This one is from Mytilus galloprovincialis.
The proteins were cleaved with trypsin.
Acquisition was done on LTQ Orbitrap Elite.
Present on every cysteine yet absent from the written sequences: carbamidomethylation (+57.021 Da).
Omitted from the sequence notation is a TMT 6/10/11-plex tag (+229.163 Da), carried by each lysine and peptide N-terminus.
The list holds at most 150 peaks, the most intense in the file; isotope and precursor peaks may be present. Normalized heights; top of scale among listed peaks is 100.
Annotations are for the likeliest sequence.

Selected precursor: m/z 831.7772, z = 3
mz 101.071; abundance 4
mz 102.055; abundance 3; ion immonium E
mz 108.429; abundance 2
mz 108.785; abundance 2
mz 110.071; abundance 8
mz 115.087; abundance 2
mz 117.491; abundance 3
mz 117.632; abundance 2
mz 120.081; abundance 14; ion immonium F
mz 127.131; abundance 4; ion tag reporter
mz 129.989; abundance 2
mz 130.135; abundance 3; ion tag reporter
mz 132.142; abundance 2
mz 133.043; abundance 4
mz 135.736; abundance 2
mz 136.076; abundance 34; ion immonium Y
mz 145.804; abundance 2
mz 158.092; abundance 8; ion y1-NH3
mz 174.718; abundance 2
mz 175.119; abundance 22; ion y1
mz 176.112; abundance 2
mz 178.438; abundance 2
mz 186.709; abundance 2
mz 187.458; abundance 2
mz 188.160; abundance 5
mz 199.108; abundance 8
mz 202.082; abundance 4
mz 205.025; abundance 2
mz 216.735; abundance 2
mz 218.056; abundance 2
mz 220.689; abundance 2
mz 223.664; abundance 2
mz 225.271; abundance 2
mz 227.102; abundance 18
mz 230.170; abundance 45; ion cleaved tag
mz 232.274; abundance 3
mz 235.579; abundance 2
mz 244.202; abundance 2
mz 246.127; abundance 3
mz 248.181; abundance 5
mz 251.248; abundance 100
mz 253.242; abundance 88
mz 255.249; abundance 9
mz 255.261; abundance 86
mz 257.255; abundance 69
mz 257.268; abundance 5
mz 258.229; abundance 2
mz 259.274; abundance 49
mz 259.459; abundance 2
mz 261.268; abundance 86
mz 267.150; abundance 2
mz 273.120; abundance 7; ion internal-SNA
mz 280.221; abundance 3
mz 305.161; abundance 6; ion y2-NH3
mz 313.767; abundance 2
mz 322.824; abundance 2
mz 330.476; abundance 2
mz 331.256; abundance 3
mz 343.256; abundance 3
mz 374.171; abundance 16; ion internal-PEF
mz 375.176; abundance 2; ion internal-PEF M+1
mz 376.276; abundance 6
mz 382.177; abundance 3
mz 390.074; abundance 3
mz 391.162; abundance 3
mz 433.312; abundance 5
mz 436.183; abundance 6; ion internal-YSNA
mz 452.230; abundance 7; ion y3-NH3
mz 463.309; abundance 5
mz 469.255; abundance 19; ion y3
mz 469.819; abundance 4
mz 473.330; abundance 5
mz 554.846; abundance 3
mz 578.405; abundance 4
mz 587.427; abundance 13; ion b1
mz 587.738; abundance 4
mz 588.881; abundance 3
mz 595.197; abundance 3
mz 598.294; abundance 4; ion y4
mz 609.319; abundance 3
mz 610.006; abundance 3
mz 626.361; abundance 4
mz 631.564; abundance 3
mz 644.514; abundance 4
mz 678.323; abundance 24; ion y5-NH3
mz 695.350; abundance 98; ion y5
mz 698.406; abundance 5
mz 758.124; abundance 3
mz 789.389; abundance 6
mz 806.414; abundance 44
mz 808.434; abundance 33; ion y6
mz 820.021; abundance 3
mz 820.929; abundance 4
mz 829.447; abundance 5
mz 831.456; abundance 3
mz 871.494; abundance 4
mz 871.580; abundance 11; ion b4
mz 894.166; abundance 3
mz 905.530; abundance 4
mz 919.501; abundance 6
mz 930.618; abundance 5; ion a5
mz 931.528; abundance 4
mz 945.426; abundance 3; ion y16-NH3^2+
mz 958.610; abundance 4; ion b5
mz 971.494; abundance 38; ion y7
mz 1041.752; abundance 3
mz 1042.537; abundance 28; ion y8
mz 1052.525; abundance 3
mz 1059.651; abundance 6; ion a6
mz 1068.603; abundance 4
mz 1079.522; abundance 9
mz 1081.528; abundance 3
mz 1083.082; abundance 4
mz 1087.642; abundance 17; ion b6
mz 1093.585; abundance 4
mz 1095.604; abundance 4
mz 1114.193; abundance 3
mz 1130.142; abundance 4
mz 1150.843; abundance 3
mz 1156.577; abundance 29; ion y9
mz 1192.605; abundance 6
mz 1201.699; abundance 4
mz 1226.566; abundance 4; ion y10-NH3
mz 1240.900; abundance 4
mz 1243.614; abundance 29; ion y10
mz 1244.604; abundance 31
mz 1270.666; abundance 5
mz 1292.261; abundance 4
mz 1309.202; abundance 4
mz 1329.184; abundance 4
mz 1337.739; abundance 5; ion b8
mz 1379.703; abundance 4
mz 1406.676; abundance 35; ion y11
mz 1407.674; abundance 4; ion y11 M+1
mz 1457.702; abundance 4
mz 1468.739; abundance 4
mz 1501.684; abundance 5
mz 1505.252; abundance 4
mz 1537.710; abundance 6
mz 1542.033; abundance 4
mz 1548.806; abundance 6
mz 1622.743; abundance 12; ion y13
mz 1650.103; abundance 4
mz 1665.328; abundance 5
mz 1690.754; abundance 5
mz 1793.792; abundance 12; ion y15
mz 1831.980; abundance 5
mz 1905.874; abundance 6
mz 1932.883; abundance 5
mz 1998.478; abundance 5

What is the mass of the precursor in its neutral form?
The expression (m/z − 1.00728) × 3 evaluates to 2492.310 Da.

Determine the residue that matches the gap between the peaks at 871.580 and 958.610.
The difference is 87.030, which corresponds to serine (S), residue mass 87.032.

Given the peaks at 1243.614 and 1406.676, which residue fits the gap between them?
Peak-to-peak difference 163.062; matches tyrosine (Y), residue mass 163.063.

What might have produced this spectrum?
1. KIGNSEYSNAYIPEFFR (99%)
Probably co-isolated: VKEEGLSVICIPTSFQAR, charge 3, m/z 831.47; its peaks: y7 = 806.414 | y8 = 919.501 | y9 = 1079.522 | y10 = 1192.605